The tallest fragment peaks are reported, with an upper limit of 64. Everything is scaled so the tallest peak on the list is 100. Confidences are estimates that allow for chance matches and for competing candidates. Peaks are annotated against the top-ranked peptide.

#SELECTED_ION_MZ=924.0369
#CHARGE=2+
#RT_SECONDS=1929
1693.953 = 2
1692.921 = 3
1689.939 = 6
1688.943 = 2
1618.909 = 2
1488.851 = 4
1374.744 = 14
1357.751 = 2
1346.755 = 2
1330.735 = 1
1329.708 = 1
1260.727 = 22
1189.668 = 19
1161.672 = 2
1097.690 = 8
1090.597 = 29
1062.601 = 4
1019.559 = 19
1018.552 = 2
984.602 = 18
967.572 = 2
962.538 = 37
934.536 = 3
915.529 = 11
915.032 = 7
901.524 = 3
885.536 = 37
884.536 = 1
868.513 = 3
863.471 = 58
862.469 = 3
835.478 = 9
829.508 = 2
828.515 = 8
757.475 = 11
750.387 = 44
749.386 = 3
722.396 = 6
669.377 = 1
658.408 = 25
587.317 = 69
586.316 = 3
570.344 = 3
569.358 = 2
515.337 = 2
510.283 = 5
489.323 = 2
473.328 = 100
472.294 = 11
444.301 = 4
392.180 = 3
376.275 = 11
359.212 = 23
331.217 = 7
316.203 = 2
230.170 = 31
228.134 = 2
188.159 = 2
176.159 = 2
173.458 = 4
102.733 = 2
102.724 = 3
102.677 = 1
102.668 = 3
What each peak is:
376.275  y1 +K[+229.1629]
473.328  y2 +P
658.408  y4 +AN
757.475  y5 +V
828.515  y6 +A
885.536  y7 +G
984.602  y8 +V
1097.690  y9 +L
1488.851  y12 +LDY
359.212  b1 +[+229.1629]-E
472.294  b2 +L
750.387  b4 +DY
863.471  b5 +L
962.538  b6 +V
1019.559  b7 +G
1090.597  b8 +A
1189.668  b9 +V
1374.744  b11 +AN
569.358  y3-H2O
570.344  y3-NH3
868.513  y7-NH3
967.572  y8-NH3
331.217  a1
444.301  a2
722.396  a4
835.478  a5
1062.601  a8
1161.672  a9
1346.755  a11
915.032  precursor-H2O++
915.529  precursor-NH3++
228.134  internal VGA
392.180  internal LDY
230.170  cleaved tag
Top hit: [+229.1629]-ELDYLVGAVANPK[+229.1629] (0.99)
Modified residues: a TMT 6/10/11-plex tag on the N-terminus and a TMT 6/10/11-plex tag on K13; Molecular formula: C79[13C]8H141N17[15N]2O24; Calculated monoisotopic mass: 1846.0606 Da; Precursor mass error: -0.7 ppm; Cleavages seen: 10 of 12; Neutral mass: 1846.059 Da; Order not shown by the fragments: D3-Y4, A10-N11

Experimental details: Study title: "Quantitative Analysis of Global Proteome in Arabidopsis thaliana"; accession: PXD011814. The sample material stems from Arabidopsis thaliana. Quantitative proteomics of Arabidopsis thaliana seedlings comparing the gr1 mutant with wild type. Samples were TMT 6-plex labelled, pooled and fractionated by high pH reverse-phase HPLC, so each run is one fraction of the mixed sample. Liquid nitrogen grinding, urea lysis, TCA precipitation, trypsin digestion, TMT 6-plex labelling, high pH RP-HPLC into 18 fractions, nanoLC-MS/MS on Q Exactive with EASY-nLC 1000. Recorded for this sample: material: seedling. Digestion: trypsin. For these measurements the instrument was Q Exactive and fragmentation was done by HCD.